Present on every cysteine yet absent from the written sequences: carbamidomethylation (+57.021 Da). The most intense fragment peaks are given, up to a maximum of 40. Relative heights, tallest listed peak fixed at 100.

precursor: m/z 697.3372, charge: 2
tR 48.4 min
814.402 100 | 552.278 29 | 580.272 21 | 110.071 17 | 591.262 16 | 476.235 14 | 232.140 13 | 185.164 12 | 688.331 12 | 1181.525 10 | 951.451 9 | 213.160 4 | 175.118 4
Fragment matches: 175.118 is y1 | 232.140 is y2 | 814.402 is y7 | 476.235 is y8^2 | 1181.525 is y10 | 591.262 is y10^2 | 213.160 is b2 | 580.272 is b5 | 185.164 is a2 | 552.278 is a5 | 688.331 is prec-18^2 | 110.071 is H immonium
Candidate: LVDDHPEVQEGR
Probability correct: 0.90
Chemical formula: C58H92N18O22
Theoretical neutral mass: 1392.6634 Da
Precursor mass error: -2.5 ppm
Explained intensity: 97%
Bonds covered: 5 of 11
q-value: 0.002
Species: Pseudomonas putida
Residues the ladder does not order: L1-V2, P6-E10

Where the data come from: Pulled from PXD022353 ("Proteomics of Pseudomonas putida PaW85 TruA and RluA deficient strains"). The biological material was derived from Pseudomonas putida KT2440. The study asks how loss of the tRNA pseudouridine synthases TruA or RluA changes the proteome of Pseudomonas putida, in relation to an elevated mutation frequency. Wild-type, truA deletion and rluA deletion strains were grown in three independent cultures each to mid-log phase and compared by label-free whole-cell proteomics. Cleaved with trypsin. Measured on LTQ Orbitrap XL.